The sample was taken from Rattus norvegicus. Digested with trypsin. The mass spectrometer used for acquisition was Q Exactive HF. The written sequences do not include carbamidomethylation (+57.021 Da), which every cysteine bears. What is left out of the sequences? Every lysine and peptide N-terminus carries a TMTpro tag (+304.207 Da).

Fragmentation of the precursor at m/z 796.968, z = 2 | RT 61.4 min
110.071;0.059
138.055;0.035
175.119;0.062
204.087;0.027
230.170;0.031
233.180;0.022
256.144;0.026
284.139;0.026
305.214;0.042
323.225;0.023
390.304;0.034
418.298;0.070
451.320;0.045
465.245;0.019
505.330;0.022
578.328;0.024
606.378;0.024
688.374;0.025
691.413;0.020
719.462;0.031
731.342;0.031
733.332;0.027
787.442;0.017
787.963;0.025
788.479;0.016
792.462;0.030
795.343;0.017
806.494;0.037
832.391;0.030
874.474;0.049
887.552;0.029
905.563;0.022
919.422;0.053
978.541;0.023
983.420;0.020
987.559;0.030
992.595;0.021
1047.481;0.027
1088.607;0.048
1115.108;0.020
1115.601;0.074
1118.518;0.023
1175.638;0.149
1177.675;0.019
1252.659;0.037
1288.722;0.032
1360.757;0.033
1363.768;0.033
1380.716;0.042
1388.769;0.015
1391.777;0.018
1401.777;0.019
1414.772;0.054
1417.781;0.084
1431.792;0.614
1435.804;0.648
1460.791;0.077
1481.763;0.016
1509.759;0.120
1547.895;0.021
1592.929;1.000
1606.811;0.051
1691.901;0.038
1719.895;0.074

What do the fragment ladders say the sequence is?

In neutral form, the 2+ precursor at m/z 796.968 has a mass of 1591.921 Da.

The y-ion series, read from the C-terminus, with a start of 19.018 (water plus a proton):
y1 175.119: +156.101 = R
y 688.374: +513.255 = a stretch that the mass alone does not identify
y 787.442: +99.068 = V
y 874.474: +87.032 = S
y 987.559: +113.085 = L/I
y 1088.607: +101.048 = T
y 1175.638: +87.031 = S
What remains between the final y ion and the whole peptide (MH+)? 417.29 = L/I with the terminal +304.21

Here is the b series, read from the N-terminus and starting from a proton (1.007):
b1 418.298: +417.291 = L/I with the terminal +304.21
b2 505.330: +87.032 = S
b3 606.378: +101.048 = T
b4 719.462: +113.084 = L/I
b5 806.494: +87.032 = S
b6 905.563: +99.069 = V
b7 992.595: +87.032 = S
b9 1177.675: +185.080 = possibly A + N, or G + Q
Subtracting water and the last b ion from MH+: 397.24 = a stretch that the mass alone does not identify

Across the two ladders, b 1177.675 to the complement of y 175.119: 241.14 = possibly L/I + Q

Together the steps give LSTLSVS<gap 185.080><gap 241.14>R, with each open stretch written as its mass. L stands for leucine or isoleucine, which have the same mass.

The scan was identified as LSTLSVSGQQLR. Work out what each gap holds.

Gap 185.080 -> GQ (185.080)
Gap 241.14 -> QL (241.143)
Calculated mass 1591.922 Da; observed 1591.921 Da.

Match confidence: almost certain, 99%
Identified fragments: y(1) at 175.119 | y(6) at 688.374 | y(7) at 787.442 | y(8) at 874.474 | y(9) at 987.559 | y(10) at 1088.607 | y(11) at 1175.638 | b(1) at 418.298 | b(2) at 505.330 | b(3) at 606.378 | b(4) at 719.462 | b(5) at 806.494 | b(6) at 905.563 | b(7) at 992.595 | b(9) at 1177.675 | b(5)-H2O at 788.479 | b(6)-H2O at 887.552 | a(1) at 390.304 | prec-H2O++ at 787.963 | prec at 1592.929 | tag ion at 305.214